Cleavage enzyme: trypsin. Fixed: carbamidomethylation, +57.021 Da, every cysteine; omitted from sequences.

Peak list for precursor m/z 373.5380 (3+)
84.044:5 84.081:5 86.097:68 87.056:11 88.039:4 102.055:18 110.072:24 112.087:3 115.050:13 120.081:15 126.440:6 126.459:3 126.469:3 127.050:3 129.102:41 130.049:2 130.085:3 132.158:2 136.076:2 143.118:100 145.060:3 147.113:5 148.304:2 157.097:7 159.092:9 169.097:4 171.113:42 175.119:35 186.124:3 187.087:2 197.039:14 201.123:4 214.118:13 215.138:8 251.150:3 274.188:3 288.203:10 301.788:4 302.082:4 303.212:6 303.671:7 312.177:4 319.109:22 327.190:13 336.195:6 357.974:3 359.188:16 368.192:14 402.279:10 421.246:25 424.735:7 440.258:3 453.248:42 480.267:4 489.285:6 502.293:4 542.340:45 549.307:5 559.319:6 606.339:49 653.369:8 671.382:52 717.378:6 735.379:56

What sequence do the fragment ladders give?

Converting the precursor at m/z 373.5380 (3+) to neutral mass gives 1117.592 Da.

y series, reading in from the C-terminus, initial value water plus a proton (19.018):
y1 175.119: +156.101 = R
y2 303.212: +128.093 = K
y3 402.279: +99.067 = V
y4 549.307: +147.028 = M(+15.99)
y5 606.339: +57.032 = G
y6 735.379: +129.040 = E
From the final y ion to the full peptide (MH+): 383.22 = unidentified residues

Start at 1.007 (a proton) and follow the b series from the N-terminus:
b? 115.050: +114.043 = tentatively N, or G + G
b? 214.118: +99.068 = V

Across the two ladders, b 214.118 to the complement of y 735.379: 170.11 = perhaps A + V, or G + L/I (order unknown)

These singly charged ions give only part of the sequence: <gap 114.043>V<gap 170.11>EGM[Oxidation]VKR.

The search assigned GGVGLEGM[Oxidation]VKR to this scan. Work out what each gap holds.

Gap 114.043 -> GG (114.043)
Gap 170.11 -> GL (170.106)
Its calculated mass is 1117.591 Da, and the precursor gives 1117.592.

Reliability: almost certain
Peak identities: imm(E-H2O) 84.044, imm(K-NH3) 84.081, imm(L/I) 86.097, a2 87.056, imm(E) 102.055, imm(R-NH3) 112.087, b2 115.050, y1 175.119, a3 186.124, b3 214.118, y2 303.212, y5 2+ 303.671, y6-CH4SO 2+ 336.195, y6-H2O 2+ 359.188, y6 2+ 368.192, y3 402.279, y8-CH4SO 2+ 421.246, y7 2+ 424.735, y8 2+ 453.248, y5-CH4SO 542.340, y4 549.307, y5 606.339, y6-CH4SO 671.382, y6-H2O 717.378, y6 735.379